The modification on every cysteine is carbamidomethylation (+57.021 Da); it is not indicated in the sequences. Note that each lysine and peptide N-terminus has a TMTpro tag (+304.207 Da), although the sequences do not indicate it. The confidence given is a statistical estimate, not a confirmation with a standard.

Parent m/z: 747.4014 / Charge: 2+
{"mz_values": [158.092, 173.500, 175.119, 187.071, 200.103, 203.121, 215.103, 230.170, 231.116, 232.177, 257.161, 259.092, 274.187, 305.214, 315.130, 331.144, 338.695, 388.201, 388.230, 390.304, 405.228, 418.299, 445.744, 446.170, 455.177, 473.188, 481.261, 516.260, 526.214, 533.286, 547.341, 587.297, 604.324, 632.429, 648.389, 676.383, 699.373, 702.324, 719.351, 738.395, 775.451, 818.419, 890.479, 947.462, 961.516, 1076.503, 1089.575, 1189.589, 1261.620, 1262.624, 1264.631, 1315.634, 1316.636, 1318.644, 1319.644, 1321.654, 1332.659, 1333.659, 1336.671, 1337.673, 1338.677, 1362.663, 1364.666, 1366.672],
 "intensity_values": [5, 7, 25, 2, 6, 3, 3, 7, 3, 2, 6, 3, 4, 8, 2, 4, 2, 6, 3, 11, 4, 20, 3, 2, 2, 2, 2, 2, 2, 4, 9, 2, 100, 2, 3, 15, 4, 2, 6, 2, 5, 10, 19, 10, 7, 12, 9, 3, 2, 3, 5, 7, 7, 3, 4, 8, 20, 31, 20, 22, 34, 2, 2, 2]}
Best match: IEEVDAQMVR
How sure: 99%
Mods: only the fixed ones
Molecular formula: C57[13C]7H109N15[15N]2O21S
Theoretical neutral mass: 1492.7880 Da
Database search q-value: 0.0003
From protein: Cytochrome b-c1 complex subunit 1, mitochondrial (Uqcrc1, Q68FY0)
Position in protein: 433-442
Order not fixed by the main ion series: none
Assignments: y1-17 158.092 | y1 175.119 | internal DA 187.071 | internal AQ 200.103 | internal MV-28 203.121 | internal VD 215.103 | internal MV 231.116 | y2-17 257.161 | internal EE 259.092 | y2 274.187 | intact tag 305.214 | internal DAQ 315.130 | internal AQM 331.144 | y3-17 388.201 | a1 390.304 | y3 405.228 | b1 418.299 | internal DAQM 446.170 | internal EEVD 473.188 | y4-17 516.260 | y4 533.286 | b2 547.341 | y5-17 587.297 | y5 604.324 | a3 648.389 | b3 676.383 | y6-17 702.324 | y6 719.351 | precursor-18^2 738.395 | b4 775.451 | y7 818.419 | b5 890.479 | y8 947.462 | b6 961.516 | y9 1076.503 | b7 1089.575

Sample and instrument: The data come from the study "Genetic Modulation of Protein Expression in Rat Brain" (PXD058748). This sample is of Rattus norvegicus origin. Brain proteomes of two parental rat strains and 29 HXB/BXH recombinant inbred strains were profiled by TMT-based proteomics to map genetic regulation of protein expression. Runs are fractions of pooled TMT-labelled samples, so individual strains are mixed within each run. Experimental condition: material: whole brain. Proteolysis: trypsin. Setup: Orbitrap Fusion, HCD.